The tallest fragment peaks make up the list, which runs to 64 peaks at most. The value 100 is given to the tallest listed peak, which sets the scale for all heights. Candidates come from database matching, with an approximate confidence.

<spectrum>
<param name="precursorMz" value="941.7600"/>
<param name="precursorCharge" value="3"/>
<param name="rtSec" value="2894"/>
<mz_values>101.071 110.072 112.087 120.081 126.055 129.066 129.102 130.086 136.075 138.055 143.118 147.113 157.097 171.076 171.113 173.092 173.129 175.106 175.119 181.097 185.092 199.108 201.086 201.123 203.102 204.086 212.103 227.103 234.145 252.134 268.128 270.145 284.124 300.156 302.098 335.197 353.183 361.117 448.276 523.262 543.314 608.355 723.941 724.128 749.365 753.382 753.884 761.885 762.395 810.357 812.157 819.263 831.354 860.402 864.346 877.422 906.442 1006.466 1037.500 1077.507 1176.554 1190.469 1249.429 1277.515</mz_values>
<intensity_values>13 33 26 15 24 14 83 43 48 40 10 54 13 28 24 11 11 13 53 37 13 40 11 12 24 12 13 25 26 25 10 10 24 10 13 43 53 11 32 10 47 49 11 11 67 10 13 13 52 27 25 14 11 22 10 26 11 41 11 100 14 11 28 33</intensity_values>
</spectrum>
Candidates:
1. TTDEGAKN[Deamidated]NEESPTATVAEQGEDITSK: 50%
2. TTDEGAKNN[Deamidated]EESPTATVAEQGEDITSK: 40%
Localization is not certain.
Protein: Peptidyl-prolyl cis-trans isomerase FKBP5 (FKBP5, Q13451)
Neutral mass: 2822.258 Da
Fragment annotation for the leading candidate:
mz,ion
147.113,y1+
234.145,y2+
335.197,y3+
448.276,y4+
749.365,y7+
877.422,y8+
1006.466,y9+
1077.507,y10+
203.102,b2+
1190.469,b11+
1277.515,b12+
129.102,y1-H2O+
130.086,y1-NH3+
860.402,y8-NH3+
185.092,b2-H2O+
175.106,a2+
252.134,int PTA-H2O
270.145,int PTA
300.156,int VAE
302.098,int DEG
101.071,Q immonium

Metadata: Derived from Homo sapiens. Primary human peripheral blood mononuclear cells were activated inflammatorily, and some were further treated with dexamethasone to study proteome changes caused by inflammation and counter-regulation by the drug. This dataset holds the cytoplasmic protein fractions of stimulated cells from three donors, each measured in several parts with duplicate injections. Recorded for this sample: material: peripheral blood mononuclear cells; treatment: inflammatory stimulation; extract: cytoplasmic protein fraction; method: Q Exactive, shotgun LC-MS/MS. The digesting enzyme was trypsin. The method of fragmentation was HCD.